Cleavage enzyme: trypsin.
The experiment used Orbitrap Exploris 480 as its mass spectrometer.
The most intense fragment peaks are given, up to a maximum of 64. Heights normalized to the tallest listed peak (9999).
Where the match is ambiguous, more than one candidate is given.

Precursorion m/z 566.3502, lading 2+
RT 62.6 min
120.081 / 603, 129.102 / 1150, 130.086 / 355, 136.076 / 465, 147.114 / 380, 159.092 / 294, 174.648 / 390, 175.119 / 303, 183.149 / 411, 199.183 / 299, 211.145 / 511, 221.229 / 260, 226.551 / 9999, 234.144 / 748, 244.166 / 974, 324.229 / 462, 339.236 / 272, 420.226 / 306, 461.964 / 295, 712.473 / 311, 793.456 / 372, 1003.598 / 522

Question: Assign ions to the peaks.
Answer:
147.114: y1 +K
234.144: y2 +S
420.226: y3 +W
793.456: y6 +IIF
1003.598: y8 +PL
339.236: b3 +KPL
712.473: b6 +IIF
129.102: y1-H2O
130.086: y1-NH3
324.229: internal PLI
120.081: imm. F
159.092: imm. W

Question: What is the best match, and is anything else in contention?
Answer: KPLIIFWSK, 0.99

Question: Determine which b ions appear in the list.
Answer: b3 and b6.